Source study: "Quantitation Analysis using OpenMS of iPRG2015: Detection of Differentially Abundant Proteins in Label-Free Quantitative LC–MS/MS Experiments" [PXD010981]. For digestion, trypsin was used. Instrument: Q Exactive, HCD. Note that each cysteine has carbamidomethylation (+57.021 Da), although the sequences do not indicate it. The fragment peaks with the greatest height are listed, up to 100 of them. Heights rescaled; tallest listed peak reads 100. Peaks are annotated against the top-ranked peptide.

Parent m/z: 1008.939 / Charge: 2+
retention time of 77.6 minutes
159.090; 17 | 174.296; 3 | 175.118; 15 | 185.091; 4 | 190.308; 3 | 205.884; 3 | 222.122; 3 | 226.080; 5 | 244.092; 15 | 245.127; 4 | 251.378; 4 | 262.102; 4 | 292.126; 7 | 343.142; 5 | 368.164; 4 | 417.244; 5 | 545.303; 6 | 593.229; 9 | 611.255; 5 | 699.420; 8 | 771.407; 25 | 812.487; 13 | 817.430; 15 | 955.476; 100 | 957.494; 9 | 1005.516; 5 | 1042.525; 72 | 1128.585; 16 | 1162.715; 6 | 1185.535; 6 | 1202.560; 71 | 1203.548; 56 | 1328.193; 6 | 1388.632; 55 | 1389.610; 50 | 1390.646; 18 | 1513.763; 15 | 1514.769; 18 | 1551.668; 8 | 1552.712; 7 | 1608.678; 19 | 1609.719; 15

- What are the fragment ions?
  y(1) at 175.118, y(3) at 417.244, y(4) at 545.303, y(6) at 771.407, y(8) at 955.476, y(9) at 1042.525, y(10) at 1202.560, y(11) at 1388.632, y(12) at 1551.668, b(3) at 262.102, y(10)-NH3 at 1185.535, b(3)-H2O at 244.092, b(6)-H2O at 611.255, internal SP at 185.091, internal SFG at 292.126, imm W at 159.090

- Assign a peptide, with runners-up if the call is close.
  - SSSFGYWCSPSPEQLER, 0.99

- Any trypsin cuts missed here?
  No missed sites.